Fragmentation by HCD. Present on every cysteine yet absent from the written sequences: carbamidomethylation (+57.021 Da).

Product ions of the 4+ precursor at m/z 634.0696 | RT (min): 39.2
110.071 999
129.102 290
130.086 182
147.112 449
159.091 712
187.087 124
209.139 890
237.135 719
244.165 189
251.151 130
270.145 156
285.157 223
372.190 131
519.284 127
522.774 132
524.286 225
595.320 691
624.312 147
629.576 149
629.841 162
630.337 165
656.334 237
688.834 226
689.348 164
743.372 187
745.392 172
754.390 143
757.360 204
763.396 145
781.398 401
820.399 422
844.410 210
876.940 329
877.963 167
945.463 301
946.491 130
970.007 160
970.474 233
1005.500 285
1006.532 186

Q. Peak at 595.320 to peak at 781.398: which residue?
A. They sit 186.078 apart, and that matches tryptophan (W) (residue mass 186.079).

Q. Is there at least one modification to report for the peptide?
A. No modification to report.

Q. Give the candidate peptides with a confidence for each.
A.
1) HVSSLAWLDEHTLVTTSHDASVK (confidence 0.99)

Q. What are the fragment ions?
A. H immonium 110.071 | y_1-H2O+ 129.102 | y_1-NH3+ 130.086 | y_1+ 147.112 | W immonium 159.091 | a_2+ 209.139 | b_2+ 237.135 | y_7++ 372.190 | y_5+ 519.284 | y_10++ 522.774 | b_5+ 524.286 | b_6+ 595.320 | precursor-H2O++++ 629.576 | y_12++ 629.841 | y_12++ isotope 630.337 | y_6+ 656.334 | b_12++ 688.834 | y_13-H2O++ 689.348 | y_7+ 743.372 | b_7-H2O+ 763.396 | b_7+ 781.398 | y_15++ 820.399 | y_8+ 844.410 | y_16++ 876.940 | y_9+ 945.463 | y_18++ 1005.500

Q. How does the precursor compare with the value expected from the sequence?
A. The theoretical m/z is 634.0725, which gives an error of -4.6 ppm.